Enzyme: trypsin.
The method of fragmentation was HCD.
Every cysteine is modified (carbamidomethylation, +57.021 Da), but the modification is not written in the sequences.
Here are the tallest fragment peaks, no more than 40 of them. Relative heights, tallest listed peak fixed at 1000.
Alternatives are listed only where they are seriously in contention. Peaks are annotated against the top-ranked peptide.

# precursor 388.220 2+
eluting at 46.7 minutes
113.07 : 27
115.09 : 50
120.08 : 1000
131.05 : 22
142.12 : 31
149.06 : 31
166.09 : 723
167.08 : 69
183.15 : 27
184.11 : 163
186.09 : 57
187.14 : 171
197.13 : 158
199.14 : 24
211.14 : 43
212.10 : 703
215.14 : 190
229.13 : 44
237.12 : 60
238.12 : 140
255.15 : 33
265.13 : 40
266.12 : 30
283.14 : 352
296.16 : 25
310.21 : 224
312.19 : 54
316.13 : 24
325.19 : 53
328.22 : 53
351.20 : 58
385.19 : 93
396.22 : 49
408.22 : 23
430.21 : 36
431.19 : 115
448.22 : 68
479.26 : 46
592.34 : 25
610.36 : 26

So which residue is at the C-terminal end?
Phenylalanine (F)

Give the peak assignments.
| m/z | ion |
|---|---|
| 120.08 | Imm-F |
| 166.09 | y(1) |
| 212.10 | int PN |
| 283.14 | int PNA |
| 310.21 | b(3)-H2O |
| 215.14 | b(2) |
| 187.14 | a(2) |
| 184.11 | int PN-CO |
| 197.13 | b(2)-H2O |
| 431.19 | y(4)-NH3 |
| 448.22 | y(4) |
| 237.12 | y(2) |
| 186.09 | int NA |
| 312.19 | int TIP |
| 328.22 | b(3) |
| 325.19 | int IPN |
| 396.22 | int IPNA |
| 211.14 | int IP |
| 430.21 | y(4)-H2O |
| 183.15 | int IP-CO |
| 610.36 | b(6) |
| 592.34 | b(6)-H2O |

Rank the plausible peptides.
ITIPNAF [95%]

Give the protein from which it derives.
Segment polarity protein dishevelled homolog DVL-3 (DVL3, Q92997), residues 436 to 442 (not unique: other genes encoding it, 1).

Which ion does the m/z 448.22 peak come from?
The identity of the m/z 448.22 peak is y(4): the last 4 residues (PNAF), charge 1+.

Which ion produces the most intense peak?
m/z 120.08 corresponds to Imm-F, i.e. the immonium ion of phenylalanine.